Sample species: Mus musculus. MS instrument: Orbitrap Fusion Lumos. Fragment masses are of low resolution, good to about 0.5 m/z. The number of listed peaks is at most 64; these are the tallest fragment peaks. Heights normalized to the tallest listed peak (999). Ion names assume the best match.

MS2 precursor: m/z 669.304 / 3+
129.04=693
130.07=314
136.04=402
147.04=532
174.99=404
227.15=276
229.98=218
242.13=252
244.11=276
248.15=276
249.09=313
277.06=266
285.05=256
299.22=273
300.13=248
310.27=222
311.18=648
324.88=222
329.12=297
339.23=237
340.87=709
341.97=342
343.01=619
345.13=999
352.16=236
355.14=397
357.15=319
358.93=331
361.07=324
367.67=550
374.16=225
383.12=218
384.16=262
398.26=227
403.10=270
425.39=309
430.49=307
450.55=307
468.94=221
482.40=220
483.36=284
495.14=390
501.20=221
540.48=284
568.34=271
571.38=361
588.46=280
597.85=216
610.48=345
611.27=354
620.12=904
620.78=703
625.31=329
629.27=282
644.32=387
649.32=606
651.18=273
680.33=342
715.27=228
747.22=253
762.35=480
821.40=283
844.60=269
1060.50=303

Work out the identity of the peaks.
147.04  y1+ +K
248.15  y2+ +T
345.13  y3+ +P
644.32  y6+ +NGQ
715.27  y7+ +A
844.60  y8+ +E
329.12  b3+ +GRD
747.22  b7+
374.16  b7++
129.04  y1-H2O+
495.14  b5-H3PO4+
649.32  b7-H3PO4+
762.35  b8-H3PO4+
425.39  b9-H3PO4++
468.94  b10-H3PO4++

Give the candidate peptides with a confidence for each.
GRDPS[+79.9663]PGLSSQEANGQPTK (99%)

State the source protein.
RELT-like protein 2 (Rell2, Q8BRJ3), residues 268 to 286.

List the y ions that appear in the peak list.
y1, y2, y3, y6, y7 and y8.

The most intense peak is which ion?
The ion y3+ accounts for m/z 345.13: the last 3 residues (PTK), charge 1+.

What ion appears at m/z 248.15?
m/z 248.15 = y2+; the last 2 residues (TK), charge 1+.